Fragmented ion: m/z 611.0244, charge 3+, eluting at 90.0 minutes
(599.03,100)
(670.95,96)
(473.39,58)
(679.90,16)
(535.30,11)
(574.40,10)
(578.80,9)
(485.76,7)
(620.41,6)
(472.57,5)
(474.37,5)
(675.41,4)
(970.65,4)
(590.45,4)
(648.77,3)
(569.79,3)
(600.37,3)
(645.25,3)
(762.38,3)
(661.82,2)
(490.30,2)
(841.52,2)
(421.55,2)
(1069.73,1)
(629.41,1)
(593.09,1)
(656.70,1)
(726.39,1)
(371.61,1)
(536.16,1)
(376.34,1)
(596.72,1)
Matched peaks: 473.39 -> y2; 574.40 -> y3; 675.41 -> y4; 762.38 -> y5; 645.25 -> b5; 841.52 -> b7; 970.65 -> b8; 485.76 -> b8^2; 535.30 -> b9^2; 578.80 -> b10^2; 679.90 -> b12^2; 569.79 -> b10-H2O^2; 620.41 -> b11-H2O^2; 670.95 -> b12-H2O^2; 474.37 -> y2 isotope
Call: [+229.1629]-SLAGSPVEVSTTPK[+229.1629] [near certain, 99%]
Mods: a TMT 6/10/11-plex tag on the N-terminus and a TMT 6/10/11-plex tag on K14
Precursor mass error: +0.5 ppm
Bonds covered: 7 of 13
Neutral mass: 1830.051 Da

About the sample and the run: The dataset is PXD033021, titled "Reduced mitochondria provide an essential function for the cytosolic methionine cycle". Taxon: Paratrimastix pyriformis. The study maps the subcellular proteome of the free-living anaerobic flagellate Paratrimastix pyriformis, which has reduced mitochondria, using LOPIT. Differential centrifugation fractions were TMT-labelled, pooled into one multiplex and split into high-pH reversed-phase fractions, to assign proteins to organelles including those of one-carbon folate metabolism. Cleavage enzyme: trypsin. Spectra from Orbitrap Fusion, fragmentation method CID. Fragments were measured at unit resolution, so match them within 0.5 m/z.